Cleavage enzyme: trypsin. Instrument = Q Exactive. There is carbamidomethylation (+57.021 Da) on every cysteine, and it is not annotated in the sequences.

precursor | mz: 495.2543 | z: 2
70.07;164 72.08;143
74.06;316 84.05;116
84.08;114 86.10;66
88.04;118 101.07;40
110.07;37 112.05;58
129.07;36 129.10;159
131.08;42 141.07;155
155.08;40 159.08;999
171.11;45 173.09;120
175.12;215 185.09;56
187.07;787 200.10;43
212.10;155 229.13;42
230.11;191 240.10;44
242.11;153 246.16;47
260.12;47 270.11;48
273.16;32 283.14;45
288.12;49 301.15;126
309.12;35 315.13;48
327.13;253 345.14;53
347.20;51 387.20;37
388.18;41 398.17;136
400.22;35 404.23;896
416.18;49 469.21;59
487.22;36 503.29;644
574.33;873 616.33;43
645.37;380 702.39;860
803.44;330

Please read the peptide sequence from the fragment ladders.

The neutral mass calculated from the precursor m/z 495.2543 and charge 2+ is 988.494 Da.

Series: y; read from: C-terminus; start: water plus a proton (19.018):
y1 175.12: +156.10 = R
y2 246.16: +71.04 = A
y3 347.20: +101.04 = T
y4 404.23: +57.03 = G
y5 503.29: +99.06 = V
y6 574.33: +71.04 = A
y7 645.37: +71.04 = A
y8 702.39: +57.02 = G
y9 803.44: +101.05 = T
Whole peptide (MH+) minus the last y ion: 186.06 = maybe W, or A + D, or E + G; order not shown

b series, N-terminal end first, starting from the mass of a proton (1.007):
b ion 187.07: +186.06 = maybe W, or A + D, or E + G; order not shown
b ion 288.12: +101.05 = T
b ion 345.14: +57.02 = G
b ion 416.18: +71.04 = A
b ion 487.22: +71.04 = A

What the steps support is [186.06 Da]TGAAVGTAR; they leave the rest open.

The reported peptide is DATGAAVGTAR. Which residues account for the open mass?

186.06 = DA (calculated 186.064)
The whole peptide comes to 988.494 Da, against 988.494 measured.

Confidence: firm
Peak identities:
  72.08 imm. V
  74.06 imm. T
  88.04 a1
  101.07 int(GA-CO)
  129.07 int(GA)
  155.08 int(AT-H2O)
  159.08 a2
  171.11 int(AV)
  173.09 int(AT)
  175.12 y1
  187.07 b2
  200.10 int(GAA)
  212.10 int(ATG-H2O)
  229.13 y2-NH3
  230.11 int(ATG)
  246.16 y2
  260.12 a3
  270.11 b3-H2O
  288.12 b3
  301.15 int(ATGA)
  327.13 b4-H2O
  345.14 b4
  347.20 y3
  387.20 y4-NH3
  388.18 a5
  398.17 b5-H2O
  404.23 y4
  416.18 b5
  469.21 b6-H2O
  487.22 b6
  503.29 y5
  574.33 y6
  645.37 y7
  702.39 y8
  803.44 y9